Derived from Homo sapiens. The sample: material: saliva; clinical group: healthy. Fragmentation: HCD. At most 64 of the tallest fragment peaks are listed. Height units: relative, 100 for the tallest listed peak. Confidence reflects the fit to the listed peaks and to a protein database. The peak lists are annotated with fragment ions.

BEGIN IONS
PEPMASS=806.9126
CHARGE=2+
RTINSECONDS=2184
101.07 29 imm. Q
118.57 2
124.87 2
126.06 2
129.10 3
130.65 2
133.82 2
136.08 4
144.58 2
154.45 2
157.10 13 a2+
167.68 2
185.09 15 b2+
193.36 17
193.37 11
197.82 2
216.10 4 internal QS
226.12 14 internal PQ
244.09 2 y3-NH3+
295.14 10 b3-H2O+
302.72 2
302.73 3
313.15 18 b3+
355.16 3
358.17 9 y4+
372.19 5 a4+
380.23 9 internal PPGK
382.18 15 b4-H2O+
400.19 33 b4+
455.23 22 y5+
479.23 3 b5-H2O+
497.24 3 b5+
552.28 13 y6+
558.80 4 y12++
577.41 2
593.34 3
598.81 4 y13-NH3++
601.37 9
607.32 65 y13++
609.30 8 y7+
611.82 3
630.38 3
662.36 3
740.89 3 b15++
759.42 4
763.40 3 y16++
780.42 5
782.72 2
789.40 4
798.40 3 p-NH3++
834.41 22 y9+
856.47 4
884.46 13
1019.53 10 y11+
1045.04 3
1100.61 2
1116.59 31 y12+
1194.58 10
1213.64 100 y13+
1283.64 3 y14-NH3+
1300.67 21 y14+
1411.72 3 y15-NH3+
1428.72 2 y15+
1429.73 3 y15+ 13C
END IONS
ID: SPQSPPGKPQGPPPQGG (confidence 99%)
Mods: none
Monoisotopic mass: 1611.8005 Da
Error: +6.3 ppm
Explained intensity: 79%
Bonds covered: 12 of 16
Organism: Homo sapiens
Residues whose order the peaks leave open: G7-K8, P9-Q10, P14-Q15